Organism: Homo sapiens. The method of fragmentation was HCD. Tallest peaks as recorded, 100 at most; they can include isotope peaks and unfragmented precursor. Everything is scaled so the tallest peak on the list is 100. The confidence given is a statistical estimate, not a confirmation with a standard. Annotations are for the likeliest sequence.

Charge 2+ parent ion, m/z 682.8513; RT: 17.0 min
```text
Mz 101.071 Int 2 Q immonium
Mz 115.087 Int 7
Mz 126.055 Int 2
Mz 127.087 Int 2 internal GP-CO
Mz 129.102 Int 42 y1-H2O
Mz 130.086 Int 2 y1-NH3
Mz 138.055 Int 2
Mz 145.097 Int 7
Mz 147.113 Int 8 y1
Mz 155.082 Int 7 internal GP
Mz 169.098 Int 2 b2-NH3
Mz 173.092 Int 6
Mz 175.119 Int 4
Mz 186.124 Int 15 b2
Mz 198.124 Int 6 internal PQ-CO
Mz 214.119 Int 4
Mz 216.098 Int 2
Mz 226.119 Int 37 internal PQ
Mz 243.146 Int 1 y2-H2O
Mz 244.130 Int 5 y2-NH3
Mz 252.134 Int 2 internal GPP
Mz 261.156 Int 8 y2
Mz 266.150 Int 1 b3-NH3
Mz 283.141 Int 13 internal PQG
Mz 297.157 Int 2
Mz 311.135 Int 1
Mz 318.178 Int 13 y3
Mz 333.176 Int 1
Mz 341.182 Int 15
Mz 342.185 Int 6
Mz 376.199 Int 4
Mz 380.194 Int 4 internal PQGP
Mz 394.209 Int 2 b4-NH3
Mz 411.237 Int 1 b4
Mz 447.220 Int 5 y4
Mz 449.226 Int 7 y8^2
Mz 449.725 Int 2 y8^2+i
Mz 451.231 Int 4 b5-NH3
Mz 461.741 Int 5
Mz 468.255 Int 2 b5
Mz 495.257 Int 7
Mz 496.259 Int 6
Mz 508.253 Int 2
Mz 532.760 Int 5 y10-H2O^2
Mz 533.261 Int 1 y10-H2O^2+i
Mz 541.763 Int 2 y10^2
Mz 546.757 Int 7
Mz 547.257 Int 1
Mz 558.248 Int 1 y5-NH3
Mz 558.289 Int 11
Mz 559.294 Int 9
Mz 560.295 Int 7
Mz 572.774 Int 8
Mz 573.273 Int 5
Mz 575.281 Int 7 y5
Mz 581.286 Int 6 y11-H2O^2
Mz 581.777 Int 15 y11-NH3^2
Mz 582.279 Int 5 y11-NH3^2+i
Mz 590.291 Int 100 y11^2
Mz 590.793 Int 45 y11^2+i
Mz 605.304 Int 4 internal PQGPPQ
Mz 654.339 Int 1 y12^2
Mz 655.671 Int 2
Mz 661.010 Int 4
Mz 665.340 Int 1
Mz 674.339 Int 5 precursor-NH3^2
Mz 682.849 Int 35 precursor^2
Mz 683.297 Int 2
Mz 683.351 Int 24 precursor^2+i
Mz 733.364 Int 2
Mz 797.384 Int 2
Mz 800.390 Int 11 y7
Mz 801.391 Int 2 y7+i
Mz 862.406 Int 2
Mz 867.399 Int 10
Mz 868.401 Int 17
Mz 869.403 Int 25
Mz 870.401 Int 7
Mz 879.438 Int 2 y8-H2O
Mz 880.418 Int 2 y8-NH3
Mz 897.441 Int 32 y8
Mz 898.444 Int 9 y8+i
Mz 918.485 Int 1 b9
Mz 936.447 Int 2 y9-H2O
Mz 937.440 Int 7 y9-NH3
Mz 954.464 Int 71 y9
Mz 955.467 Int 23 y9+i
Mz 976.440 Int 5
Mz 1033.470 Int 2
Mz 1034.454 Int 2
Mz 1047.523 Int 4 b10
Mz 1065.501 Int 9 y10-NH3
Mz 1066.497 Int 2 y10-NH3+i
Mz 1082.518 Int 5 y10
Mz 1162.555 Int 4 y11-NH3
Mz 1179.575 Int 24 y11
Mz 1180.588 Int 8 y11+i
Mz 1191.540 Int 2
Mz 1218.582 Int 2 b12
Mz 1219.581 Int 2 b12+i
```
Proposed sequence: GKPQGPPQQEGNK
Match confidence: confident
Modified residues: none; Calculated mass: 1363.6844 Da; Source protein: Basic salivary proline-rich protein 4 (PRB4, P10163); Protein positions: 244-256; Protein's organism: Homo sapiens; Order not shown by the fragments: P7-Q8